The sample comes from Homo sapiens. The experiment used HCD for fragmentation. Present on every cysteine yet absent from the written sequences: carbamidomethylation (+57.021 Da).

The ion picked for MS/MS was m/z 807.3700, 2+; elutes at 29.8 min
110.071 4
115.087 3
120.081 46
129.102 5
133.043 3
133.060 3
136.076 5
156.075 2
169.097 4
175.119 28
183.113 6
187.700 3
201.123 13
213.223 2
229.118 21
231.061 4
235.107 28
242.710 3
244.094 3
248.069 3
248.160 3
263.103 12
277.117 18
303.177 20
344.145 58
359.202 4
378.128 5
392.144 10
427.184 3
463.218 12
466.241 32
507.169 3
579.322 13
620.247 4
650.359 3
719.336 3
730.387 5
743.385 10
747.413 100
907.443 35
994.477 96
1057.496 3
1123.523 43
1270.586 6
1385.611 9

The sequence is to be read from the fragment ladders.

With m/z 807.3700 and charge 2+, the precursor has a neutral mass of 1612.725 Da.

The y series is read from the C-terminus and starts from water plus a proton (19.018):
y1 175.119: +156.101 = R
y2 303.177: +128.058 = Q
y3 466.241: +163.064 = Y
y4 579.322: +113.081 = L/I
y5 650.359: +71.037 = A
y6 747.413: +97.054 = P
y7 907.443: +160.030 = C(+57.02)
y8 994.477: +87.034 = S
y9 1123.523: +129.046 = E
y10 1270.586: +147.063 = F
y11 1385.611: +115.025 = D
What is left from the last y ion to MH+: 228.12 = a gap that could be D + L/I, or E + V

From the N-terminus, the b series, with one proton (1.007) as its origin:
b2 229.118: +228.111 = a gap that could be D + L/I, or E + V, or M + P
b3 344.145: +115.027 = D

From these steps alone: [228.111]DFESCPALYQR. I and L are not distinguished.

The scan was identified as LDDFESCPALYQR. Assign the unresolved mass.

228.111: LD, 228.111 by calculation
Total: 1612.719 Da calculated, 1612.725 Da from the precursor.

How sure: near certain
Assigned peaks:
- 120.081: Imm-F
- 133.043: Imm-C(cam)
- 136.076: Imm-Y
- 169.097: int PA
- 175.119: y1
- 201.123: a2
- 229.118: b2
- 231.061: int DD
- 235.107: int DF-CO
- 248.069: int SC
- 263.103: int DF
- 277.117: int FE
- 303.177: y2
- 344.145: b3
- 378.128: int DDF
- 392.144: int DFE
- 466.241: y3
- 507.169: int DDFE
- 579.322: y4
- 650.359: y5
- 730.387: y6-NH3
- 747.413: y6
- 907.443: y7
- 994.477: y8
- 1123.523: y9
- 1270.586: y10
- 1385.611: y11